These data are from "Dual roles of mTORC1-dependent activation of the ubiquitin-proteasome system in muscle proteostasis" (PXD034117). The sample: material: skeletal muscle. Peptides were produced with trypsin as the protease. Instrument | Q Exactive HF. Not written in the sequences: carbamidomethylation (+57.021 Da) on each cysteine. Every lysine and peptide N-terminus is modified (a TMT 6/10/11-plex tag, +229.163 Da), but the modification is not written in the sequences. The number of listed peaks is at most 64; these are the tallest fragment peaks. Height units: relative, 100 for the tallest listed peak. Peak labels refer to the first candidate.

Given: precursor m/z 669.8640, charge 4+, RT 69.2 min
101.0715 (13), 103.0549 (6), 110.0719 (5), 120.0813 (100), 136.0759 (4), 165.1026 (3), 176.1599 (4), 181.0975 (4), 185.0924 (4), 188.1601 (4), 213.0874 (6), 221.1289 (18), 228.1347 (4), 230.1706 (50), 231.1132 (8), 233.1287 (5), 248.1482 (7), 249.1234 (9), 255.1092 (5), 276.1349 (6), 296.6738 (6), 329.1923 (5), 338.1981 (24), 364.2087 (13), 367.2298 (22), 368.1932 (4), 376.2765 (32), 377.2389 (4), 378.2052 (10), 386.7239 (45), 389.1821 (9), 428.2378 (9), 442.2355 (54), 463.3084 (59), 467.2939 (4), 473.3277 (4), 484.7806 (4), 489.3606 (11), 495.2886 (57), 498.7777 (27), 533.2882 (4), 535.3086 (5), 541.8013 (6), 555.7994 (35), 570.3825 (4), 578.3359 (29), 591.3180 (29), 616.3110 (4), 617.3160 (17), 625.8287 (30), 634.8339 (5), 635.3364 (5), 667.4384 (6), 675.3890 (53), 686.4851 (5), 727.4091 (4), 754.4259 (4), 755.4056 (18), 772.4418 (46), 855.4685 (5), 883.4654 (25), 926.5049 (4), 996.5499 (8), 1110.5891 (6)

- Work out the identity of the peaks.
  - y1, 376.2765
- y2, 463.3084
- y3, 578.3359
- y4, 675.3890
- y4++, 338.1981
- y5, 772.4418
- y5++, 386.7239
- b1, 367.2298
- b2, 495.2886
- b2++, 248.1482
- b3++, 296.6738
- b4, 755.4056
- b4++, 378.2052
- b5, 883.4654
- b5++, 442.2355
- b6, 996.5499
- b6++, 498.7777
- b7, 1110.5891
- b7++, 555.7994
- b8++, 591.3180
- b9++, 634.8339
- y4-H2O++, 329.1923
- y5-H2O, 754.4259
- b9-H2O++, 625.8287
- a2, 467.2939
- a4, 727.4091
- a5, 855.4685
- internal PD-CO, 185.0924
- internal PD, 213.0874
- internal FT-CO, 221.1289
- internal LN, 228.1347
- internal FT-H2O, 231.1132
- internal FT, 249.1234
- internal FQ, 276.1349
- internal QPY, 389.1821
- internal PYQLN, 616.3110
- Imm-Q, 101.0715
- Imm-H, 110.0719
- Imm-F, 120.0813
- Imm-Y, 136.0759
- intact tag, 230.1706
- b9++ 13C, 635.3364

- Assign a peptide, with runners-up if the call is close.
  HQPYQLNASLFTFQPPDSK
Assignment confidence: 99%
Could also be: none

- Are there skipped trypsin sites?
  No, none.